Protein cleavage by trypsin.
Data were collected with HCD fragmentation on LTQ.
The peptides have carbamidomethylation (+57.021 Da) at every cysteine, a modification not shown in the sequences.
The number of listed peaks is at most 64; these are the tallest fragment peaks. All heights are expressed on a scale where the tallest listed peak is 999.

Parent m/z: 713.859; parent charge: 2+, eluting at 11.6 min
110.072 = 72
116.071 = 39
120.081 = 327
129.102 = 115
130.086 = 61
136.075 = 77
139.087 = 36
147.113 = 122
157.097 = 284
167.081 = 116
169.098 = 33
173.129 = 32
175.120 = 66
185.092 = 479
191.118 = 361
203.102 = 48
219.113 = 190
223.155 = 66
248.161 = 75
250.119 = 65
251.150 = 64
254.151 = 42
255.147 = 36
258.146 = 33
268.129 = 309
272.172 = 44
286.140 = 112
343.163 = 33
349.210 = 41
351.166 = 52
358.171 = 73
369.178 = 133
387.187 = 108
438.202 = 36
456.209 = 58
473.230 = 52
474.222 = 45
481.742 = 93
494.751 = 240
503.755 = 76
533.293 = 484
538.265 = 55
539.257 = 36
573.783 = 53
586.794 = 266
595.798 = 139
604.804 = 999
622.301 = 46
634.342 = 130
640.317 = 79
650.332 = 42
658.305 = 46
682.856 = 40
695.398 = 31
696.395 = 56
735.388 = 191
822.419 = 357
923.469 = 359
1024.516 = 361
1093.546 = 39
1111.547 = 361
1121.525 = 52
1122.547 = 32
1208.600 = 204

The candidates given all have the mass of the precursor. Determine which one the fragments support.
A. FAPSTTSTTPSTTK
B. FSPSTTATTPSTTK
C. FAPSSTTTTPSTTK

A (FAPSTTSTTPSTTK). Matched b and y ions: 14 for A, 7 for B and 12 for C.

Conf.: 0.99
Annotated peaks: 120.081 -> Imm-F, 129.102 -> y(1)-H2O, 130.086 -> y(1)-NH3, 147.113 -> y(1), 157.097 -> internal PS-CO, 167.081 -> internal PS-H2O, 169.098 -> internal AP, 185.092 -> internal PS, 191.118 -> a(2), 203.102 -> internal TT, 219.113 -> b(2), 248.161 -> y(2), 268.129 -> internal PST-H2O, 286.140 -> internal PST, 349.210 -> y(3), 387.187 -> internal PSTT, 474.222 -> internal PSTTS, 503.755 -> y(10)-H2O²⁺, 533.293 -> y(5), 595.798 -> y(12)-H2O²⁺, 604.804 -> y(12)²⁺, 634.342 -> y(6), 640.317 -> y(13)²⁺, 735.388 -> y(7), 822.419 -> y(8), 923.469 -> y(9), 1024.516 -> y(10), 1093.546 -> y(11)-H2O, 1111.547 -> y(11), 1208.600 -> y(12)